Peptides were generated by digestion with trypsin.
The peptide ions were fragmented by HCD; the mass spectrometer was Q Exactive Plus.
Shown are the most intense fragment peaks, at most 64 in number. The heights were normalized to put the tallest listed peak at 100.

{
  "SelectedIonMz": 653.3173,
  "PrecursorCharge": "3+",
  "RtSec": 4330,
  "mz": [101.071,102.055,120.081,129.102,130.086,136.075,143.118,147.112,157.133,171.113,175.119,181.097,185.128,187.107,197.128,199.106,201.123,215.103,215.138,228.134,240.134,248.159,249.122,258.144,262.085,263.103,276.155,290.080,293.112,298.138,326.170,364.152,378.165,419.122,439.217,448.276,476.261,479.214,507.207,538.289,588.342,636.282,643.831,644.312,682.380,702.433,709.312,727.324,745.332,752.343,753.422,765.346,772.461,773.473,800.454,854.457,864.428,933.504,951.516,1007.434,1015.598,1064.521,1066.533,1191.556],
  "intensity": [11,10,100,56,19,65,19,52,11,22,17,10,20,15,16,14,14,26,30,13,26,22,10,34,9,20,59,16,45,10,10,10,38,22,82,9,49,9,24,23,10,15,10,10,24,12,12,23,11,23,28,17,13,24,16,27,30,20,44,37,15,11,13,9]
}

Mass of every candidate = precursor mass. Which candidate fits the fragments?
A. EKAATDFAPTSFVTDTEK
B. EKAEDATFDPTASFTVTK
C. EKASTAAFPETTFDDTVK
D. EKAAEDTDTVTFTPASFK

Best fit: B

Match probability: 99%
Peak annotations: a1 102.055; imm. F 120.081; y1-H2O 129.102; y1-NH3 130.086; y1 147.112; b2-H2O 240.134; y2 248.159; b2 258.144; TFD internal 364.152; y4 448.276; y9 2+ 476.261; y6 682.380; b7-H2O 727.324; b7 745.332; y7 753.422; y8 854.457; y9-H2O 933.504; y9 951.516; b9 1007.434; y10 1066.533